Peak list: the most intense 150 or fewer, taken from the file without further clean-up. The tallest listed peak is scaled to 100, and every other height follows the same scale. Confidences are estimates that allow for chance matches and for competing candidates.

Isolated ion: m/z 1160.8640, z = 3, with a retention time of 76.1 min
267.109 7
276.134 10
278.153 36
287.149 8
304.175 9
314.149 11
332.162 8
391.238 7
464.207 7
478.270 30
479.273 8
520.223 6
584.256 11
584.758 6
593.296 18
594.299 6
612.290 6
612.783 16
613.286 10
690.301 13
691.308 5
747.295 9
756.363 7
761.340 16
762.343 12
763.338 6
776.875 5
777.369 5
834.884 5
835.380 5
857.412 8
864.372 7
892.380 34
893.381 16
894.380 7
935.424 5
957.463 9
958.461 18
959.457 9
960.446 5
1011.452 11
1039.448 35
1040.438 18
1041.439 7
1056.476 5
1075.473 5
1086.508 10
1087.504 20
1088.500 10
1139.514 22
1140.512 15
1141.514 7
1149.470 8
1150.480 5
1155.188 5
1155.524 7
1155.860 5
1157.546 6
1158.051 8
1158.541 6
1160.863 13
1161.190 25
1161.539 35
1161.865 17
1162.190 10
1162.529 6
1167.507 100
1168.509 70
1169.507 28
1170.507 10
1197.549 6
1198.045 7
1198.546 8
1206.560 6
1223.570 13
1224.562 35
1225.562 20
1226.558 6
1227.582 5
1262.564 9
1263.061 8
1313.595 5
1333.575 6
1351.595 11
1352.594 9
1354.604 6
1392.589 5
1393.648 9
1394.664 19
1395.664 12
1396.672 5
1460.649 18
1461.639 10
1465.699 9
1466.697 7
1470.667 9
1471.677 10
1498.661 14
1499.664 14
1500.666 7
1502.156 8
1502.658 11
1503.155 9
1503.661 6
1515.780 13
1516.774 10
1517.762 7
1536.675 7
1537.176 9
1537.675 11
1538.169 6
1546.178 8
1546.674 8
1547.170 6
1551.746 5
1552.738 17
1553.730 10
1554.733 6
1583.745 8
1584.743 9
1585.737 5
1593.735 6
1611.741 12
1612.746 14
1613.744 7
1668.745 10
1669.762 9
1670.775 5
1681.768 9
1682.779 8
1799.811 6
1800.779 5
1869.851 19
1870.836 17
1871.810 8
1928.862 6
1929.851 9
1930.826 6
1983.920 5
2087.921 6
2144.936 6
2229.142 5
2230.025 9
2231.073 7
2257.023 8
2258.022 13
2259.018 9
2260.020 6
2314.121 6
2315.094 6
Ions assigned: 278.153: y2; 391.238: y3; 478.270: y4; 593.296: y5; 756.363: y6; 857.412: y7; 958.461: y8; 1087.504: y9; 1224.562: y10; 612.783: y10++; 1394.664: y12; 1465.699: y13; 1552.738: y14; 776.875: y14++; 1681.768: y15; 1869.851: y17; 935.424: y17++; 1157.546: y21++; 1460.649: y26++; 304.175: b2; 464.207: b3; 690.301: b5; 761.340: b6; 892.380: b7; 1039.448: b8; 520.223: b8++; 1167.507: b9; 584.256: b9++; 1351.595: b11; 1498.661: b12; 1611.741: b13; 1668.745: b14; 834.884: b14++; 1799.811: b15; 1928.862: b16; 2257.023: b20; 1197.549: b21++; 1502.156: b26++; 1206.560: y10-H2O; 1056.476: y19-H2O++; 287.149: b2-NH3; 1333.575: b11-H2O; 1593.735: b13-H2O; 1354.604: b24-NH3++; 1536.675: b27-H2O++; 1011.452: a8; 1139.514: a9; 1470.667: a12; 1583.745: a13; 1155.188: precursor-NH3+++; 1160.863: precursor+++; 267.109: HE internal; 276.134: FQ internal; 314.149: PSF-H2O internal; 332.162: PSF internal; 479.273: y4 13C; 584.758: b9++ 13C; 594.299: y5 13C; 613.286: y10++ 13C; 691.308: b5 13C; 762.343: b6 13C; 835.380: b14++ 13C; 893.381: b7 13C; 894.380: b7 13C2; 959.457: y8 13C; 1088.500: y9 13C; 1140.512: a9 13C; 1141.514: a9 13C2; 1155.524: precursor-NH3+++ 13C; 1155.860: precursor-NH3+++ 13C2; 1158.051: y21++ 13C; 1161.190: precursor+++ 13C; 1168.509: b9 13C; 1169.507: b9 13C2; 1170.507: b9 13C3; 1198.045: b21++ 13C; 1198.546: b21++ 13C2; 1225.562: y10 13C; 1226.558: y10 13C2; 1352.594: b11 13C; 1395.664: y12 13C; 1396.672: y12 13C2; 1466.697: y13 13C; 1471.677: a12 13C; 1499.664: b12 13C; 1500.666: b12 13C2; 1502.658: b26++ 13C; 1503.155: b26++ 13C2; 1503.661: b26++ 13C3; 1537.176: b27-H2O++ 13C; 1537.675: b27-H2O++ 13C2; 1538.169: b27-H2O++ 13C3; 1553.730: y14 13C; 1554.733: y14 13C2; 1584.743: a13 13C; 1585.737: a13 13C2; 1612.746: b13 13C; 1613.744: b13 13C2; 1669.762: b14 13C; 1670.775: b14 13C2; 1682.779: y15 13C; 1929.851: b16 13C; 2258.022: b20 13C; 2259.018: b20 13C2; 2260.020: b20 13C3
Proposed peptides: {"FRC(+57.02)PEAMFQPSFLGMESAGIHETTYN(+0.98)SIMK": 0.99}
Chemical formula: C153H230N38O47S4
Calculated mass: 3479.5658 Da
Bonds covered: 25 of 29
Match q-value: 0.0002
Measured neutral mass: 3479.570 Da
Order not shown by the fragments: F1-R2, P10-S11, G19-I20, M29-K30

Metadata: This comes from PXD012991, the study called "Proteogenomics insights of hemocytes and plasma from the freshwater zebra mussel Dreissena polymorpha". Origin (species): Dreissena polymorpha. Proteins run briefly into SDS-PAGE, excised as a single band, trypsin digested; peptides analysed by LC-MS/MS on a Q Exactive HF. Digestion: trypsin.